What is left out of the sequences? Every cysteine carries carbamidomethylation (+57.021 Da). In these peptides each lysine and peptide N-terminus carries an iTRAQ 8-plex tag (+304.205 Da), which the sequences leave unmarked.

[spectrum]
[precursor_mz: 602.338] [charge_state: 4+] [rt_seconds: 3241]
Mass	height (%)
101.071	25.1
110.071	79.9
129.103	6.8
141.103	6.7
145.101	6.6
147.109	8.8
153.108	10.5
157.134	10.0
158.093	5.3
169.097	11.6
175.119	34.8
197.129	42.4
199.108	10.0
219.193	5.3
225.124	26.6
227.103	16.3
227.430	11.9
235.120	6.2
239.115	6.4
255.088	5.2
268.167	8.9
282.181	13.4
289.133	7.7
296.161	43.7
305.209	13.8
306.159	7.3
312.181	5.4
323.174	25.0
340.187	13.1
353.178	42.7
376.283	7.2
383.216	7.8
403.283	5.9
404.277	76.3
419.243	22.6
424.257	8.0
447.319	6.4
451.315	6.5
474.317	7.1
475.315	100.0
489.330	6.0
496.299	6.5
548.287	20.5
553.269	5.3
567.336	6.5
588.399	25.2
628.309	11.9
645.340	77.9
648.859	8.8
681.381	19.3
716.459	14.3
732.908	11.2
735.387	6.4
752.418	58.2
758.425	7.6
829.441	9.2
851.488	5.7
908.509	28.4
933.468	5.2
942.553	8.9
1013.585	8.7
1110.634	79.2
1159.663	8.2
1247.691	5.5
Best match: VAIQLNDTHPALAIPELMR
Match confidence: very high, 99%
Could also be: n/a
Modified residues: only the fixed ones
Chemical formula: C100[13C]7H180N29[15N]O30S
Share of listed intensity explained: 64%
Bonds covered: 14 of 18
Precursor neutral mass: 2405.323 Da
What each peak is:
475.315,b2+
110.071,imm(H)
1110.634,y10+
645.340,y5+
404.277,b1+
175.119,y1+
588.399,b3+
101.071,imm(Q)
323.174,y5++
419.243,y3+
548.287,y4+
227.103,PE internal
716.459,b4+
282.181,PAL internal
340.187,IPE internal
628.309,y5-NH3+
169.097,PA internal
732.908,b11++
199.108,PE-CO internal
942.553,y8+
648.859,b9++
1013.585,y9+
1159.663,b8+
289.133,y2-NH3+
758.425,y6+
306.159,y2+
376.283,a1+
141.103,PA-CO internal
447.319,a2+
239.115,TH internal
235.120,HP internal
1247.691,y11+
158.093,y1-NH3+

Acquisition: Organism(s): Capra hircus. Conditions of this sample: strain: Anhui white goat; material: ovary; itraq mix: prepubertal and pubertal ovaries. Proteins were subjected to digestion with trypsin. Run on Q Exactive HF.